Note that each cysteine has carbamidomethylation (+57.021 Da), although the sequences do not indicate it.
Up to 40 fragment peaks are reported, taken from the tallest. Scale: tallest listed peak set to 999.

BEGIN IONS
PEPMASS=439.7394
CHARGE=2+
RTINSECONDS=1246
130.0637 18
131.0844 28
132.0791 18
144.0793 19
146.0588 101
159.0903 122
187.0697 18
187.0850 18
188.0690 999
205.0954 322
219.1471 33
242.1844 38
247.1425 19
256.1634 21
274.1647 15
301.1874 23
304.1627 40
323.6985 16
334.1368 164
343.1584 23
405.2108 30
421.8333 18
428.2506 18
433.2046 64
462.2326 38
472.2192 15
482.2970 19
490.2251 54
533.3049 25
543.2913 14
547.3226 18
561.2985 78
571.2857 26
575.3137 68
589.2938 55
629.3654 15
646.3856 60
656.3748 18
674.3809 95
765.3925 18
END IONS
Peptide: GFLVKEW
Estimated probability: 99%
Modifications: none
Molecular formula: C44H63N9O10
Error: -6.3 ppm
Intensity explained: 33%
Bonds covered: 5 of 6
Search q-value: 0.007
Protein match: Neuronal nitric oxide synthase (NOS-I, Q9JJ30)
Protein's organism: Mus musculus
Precursor neutral mass: 877.464 Da
Order taken from the database: G1-F2
Peak assignments: [(334.1368, "y2"), (462.2326, "y3"), (561.2985, "y4"), (205.0954, "b2"), (674.3809, "b6"), (543.2913, "y4-H2O"), (187.0850, "b2-H2O"), (656.3748, "b6-H2O"), (646.3856, "a6"), (159.0903, "imm W")]

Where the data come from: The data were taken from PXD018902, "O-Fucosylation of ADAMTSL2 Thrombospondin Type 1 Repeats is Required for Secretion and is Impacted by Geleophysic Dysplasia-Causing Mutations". In terms of species, the sample is from Mus musculus. Sample conditions: strain: HEK293T (expression host); material: purified recombinant ADAMTSL2-Myc-6xHis protein. Digest: chymotrypsin. Fragmentation: HCD; instrument: Q Exactive.